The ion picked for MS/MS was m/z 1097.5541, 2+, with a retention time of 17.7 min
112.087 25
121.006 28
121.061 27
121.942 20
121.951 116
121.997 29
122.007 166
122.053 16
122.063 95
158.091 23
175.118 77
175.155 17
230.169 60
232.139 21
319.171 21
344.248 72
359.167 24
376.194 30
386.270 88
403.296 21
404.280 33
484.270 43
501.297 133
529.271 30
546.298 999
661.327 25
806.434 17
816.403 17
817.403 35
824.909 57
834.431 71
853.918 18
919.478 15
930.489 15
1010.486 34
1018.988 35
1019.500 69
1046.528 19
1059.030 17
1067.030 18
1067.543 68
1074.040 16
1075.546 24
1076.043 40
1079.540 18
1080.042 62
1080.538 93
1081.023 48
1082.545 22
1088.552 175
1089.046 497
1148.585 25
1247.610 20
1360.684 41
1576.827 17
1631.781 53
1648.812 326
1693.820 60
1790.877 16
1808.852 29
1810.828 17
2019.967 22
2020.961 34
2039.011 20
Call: [TMT6plex]-RDFGELSNQGTVDGLGSGR
Conf.: 99%
Formula: C88[13C]4H149N28[15N]O33; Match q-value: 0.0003; Order not shown by the fragments: F3-E5, S7-N8, Q9-V12, G14-L15
Identified fragments:
112.087 imm. R-NH3
158.091 y1-NH3
175.118 y1
230.169 intact tag
232.139 y2
319.171 y3
359.167 y4-NH3
376.194 y4
386.270 b1
484.270 b2-NH3
501.297 b2
529.271 y6-NH3
546.298 y6
661.327 y7
806.434 a5
816.403 b13-NH3 2+
817.403 b5-NH3
824.909 b13 2+
834.431 b5
930.489 b6-NH3
1010.486 b18 2+
1046.528 y11
1088.552 precursor-H2O 2+
1089.046 precursor-NH3 2+
1148.585 b8
1247.610 y13
1360.684 y14
1631.781 b13-NH3
1648.812 b13
1693.820 y17
1808.852 y18
2019.967 b18
2020.961 b18 13C

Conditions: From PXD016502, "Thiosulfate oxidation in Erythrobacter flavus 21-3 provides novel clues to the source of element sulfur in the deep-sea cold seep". Organism of origin: Qipengyuania flava. Recorded for this sample: strain: 21-3; genome: CP032228; material: cells; genotype: wild type; medium: 2216E marine broth in artificial seawater. The proteins underwent trypsin digestion. How were the spectra acquired? On Q Exactive Plus, using HCD.